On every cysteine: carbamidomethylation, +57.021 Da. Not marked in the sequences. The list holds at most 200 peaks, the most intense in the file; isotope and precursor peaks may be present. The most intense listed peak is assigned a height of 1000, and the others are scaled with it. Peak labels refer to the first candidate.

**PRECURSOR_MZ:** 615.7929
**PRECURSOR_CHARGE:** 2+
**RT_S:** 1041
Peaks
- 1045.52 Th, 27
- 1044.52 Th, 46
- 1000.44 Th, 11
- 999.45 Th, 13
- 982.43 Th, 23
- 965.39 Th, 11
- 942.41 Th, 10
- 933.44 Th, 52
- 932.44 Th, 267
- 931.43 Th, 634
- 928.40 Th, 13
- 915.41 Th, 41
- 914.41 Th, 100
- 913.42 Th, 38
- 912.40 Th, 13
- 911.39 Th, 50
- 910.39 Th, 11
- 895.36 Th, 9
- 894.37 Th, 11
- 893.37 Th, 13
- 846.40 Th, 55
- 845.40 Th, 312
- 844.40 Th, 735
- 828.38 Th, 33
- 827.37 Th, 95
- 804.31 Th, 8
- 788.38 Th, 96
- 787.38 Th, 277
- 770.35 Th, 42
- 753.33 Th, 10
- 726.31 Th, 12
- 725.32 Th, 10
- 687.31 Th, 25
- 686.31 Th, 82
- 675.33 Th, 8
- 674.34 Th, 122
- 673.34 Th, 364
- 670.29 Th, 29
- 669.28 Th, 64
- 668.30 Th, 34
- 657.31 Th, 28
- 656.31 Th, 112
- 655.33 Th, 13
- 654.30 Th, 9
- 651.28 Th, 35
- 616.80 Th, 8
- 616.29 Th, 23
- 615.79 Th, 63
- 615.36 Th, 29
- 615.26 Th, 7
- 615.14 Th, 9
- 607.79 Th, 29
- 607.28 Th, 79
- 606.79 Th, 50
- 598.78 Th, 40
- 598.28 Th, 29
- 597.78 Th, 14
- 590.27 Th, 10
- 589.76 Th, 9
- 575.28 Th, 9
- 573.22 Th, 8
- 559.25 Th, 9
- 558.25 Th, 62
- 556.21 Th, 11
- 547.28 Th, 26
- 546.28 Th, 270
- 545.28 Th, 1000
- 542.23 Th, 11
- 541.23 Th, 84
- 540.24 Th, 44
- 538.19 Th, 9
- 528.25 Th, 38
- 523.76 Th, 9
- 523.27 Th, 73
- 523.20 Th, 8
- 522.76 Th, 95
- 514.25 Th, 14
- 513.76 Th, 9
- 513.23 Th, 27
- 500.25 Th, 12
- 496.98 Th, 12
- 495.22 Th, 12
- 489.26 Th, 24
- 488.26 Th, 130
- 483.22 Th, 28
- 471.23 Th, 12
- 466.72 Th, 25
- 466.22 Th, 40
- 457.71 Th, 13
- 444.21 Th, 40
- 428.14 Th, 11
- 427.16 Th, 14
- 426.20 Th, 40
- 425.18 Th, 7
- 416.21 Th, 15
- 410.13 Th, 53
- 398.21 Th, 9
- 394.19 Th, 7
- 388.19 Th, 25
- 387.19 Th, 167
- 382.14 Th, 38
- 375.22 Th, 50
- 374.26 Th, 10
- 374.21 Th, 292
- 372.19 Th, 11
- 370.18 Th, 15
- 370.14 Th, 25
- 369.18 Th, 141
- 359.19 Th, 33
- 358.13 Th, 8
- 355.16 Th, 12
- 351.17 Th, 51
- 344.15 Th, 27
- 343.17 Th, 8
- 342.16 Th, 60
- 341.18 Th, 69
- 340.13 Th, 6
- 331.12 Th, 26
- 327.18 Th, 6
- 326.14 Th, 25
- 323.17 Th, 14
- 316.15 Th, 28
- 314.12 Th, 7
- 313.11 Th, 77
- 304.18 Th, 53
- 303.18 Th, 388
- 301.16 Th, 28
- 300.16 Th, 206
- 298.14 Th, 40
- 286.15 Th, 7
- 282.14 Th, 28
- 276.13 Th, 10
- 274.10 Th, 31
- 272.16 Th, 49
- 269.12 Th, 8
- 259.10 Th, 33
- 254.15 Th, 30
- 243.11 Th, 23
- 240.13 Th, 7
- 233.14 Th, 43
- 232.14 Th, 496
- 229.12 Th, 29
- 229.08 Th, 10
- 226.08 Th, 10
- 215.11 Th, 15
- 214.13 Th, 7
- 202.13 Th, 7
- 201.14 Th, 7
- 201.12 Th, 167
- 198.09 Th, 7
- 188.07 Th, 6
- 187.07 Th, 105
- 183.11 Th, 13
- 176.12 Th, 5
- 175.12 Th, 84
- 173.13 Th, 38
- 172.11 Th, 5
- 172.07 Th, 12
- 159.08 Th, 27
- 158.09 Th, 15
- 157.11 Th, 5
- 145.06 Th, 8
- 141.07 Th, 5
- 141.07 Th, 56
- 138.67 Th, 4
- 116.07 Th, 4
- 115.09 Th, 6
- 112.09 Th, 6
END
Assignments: immonium R-NH3 = 112.09, int. SG = 145.06, y(1)-H2O = 157.11, y(1)-NH3 = 158.09, a(2) = 159.08, int. GN = 172.07, int. LS-CO = 173.13, y(1) = 175.12, y(1) isotope = 176.12, int. LS-H2O = 183.11, b(2) = 187.07, b(2) isotope = 188.07, int. LS = 201.12, int. LS isotope = 202.13, y(2)-H2O = 214.13, y(2)-NH3 = 215.11, int. DL = 229.12, y(2) = 232.14, y(2) isotope = 233.14, int. NQ = 243.11, int. SGN = 259.10, a(3) = 272.16, b(3)-H2O = 282.14, y(3)-NH3 = 286.15, int. DLS-H2O = 298.14, b(3) = 300.16, b(3) isotope = 301.16, y(3) = 303.18, y(3) isotope = 304.18, int. DLS = 316.15, a(4) = 359.19, b(4)-H2O = 369.18, b(4)-H2O isotope = 370.18, int. LSGN = 372.19, y(4) = 374.21, y(4) isotope = 375.22, b(4) = 387.19, b(4) isotope = 388.19, y(8)^2 = 394.19, a(5) = 416.21, b(5)-H2O = 426.20, b(5) = 444.21, y(10)-NH3^2 = 457.71, y(10)^2 = 466.22, y(10)^2 isotope = 466.72, y(5)-NH3 = 471.23, y(5) = 488.26, y(5) isotope = 489.26, y(11)-NH3^2 = 514.25, y(11)^2 = 522.76, y(6)-NH3 = 528.25, b(6)-H2O = 540.24, b(6)-NH3 = 541.23, b(6)-NH3 isotope = 542.23, y(6) = 545.28, y(6) isotope = 546.28, y(6) 2nd isotope = 547.28, b(6) = 558.25, b(6) isotope = 559.25, precursor-H2O^2 = 606.79, precursor-NH3^2 = 607.28, precursor-NH3^2 isotope = 607.79, precursor^2 = 615.79, precursor^2 isotope = 616.29, precursor^2 2nd isotope = 616.80, y(7)-NH3 = 656.31, y(7)-NH3 isotope = 657.31, b(7)-H2O = 668.30, b(7)-NH3 = 669.28, b(7)-NH3 isotope = 670.29, y(7) = 673.34, y(7) isotope = 674.34, b(7) = 686.31, b(7) isotope = 687.31, b(8)-H2O = 725.32, y(8)-NH3 = 770.35, y(8) = 787.38, y(8) isotope = 788.38, y(9)-NH3 = 827.37, y(9)-NH3 isotope = 828.38, y(9) = 844.40, y(9) isotope = 845.40, y(9) 2nd isotope = 846.40, b(10)-H2O = 910.39, b(10)-NH3 = 911.39, b(10)-NH3 isotope = 912.40, y(10)-H2O = 913.42, y(10)-NH3 = 914.41, y(10)-NH3 isotope = 915.41, b(10) = 928.40, y(10) = 931.43, y(10) isotope = 932.44, y(10) 2nd isotope = 933.44, b(11)-NH3 = 982.43, b(11) = 999.45, y(11) = 1044.52, y(11) isotope = 1045.52
Putative IDs:
- ADLSGNQGNAAGR (99%)
Modifications: none
Chemical formula: C47H79N19O20
Matched intensity: 87%
Backbone bonds with an ion: 11 of 12
Protein match: IQ domain-containing protein N (IQCN, Q9H0B3)
Position in protein: 7-19
Taxon: Homo sapiens
Measured neutral mass: 1229.571 Da
Order not fixed by the main ion series: A1-D2

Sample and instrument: Source organism: Homo sapiens. Enzymatic digestion was performed using trypsin. Fragmentation used: HCD.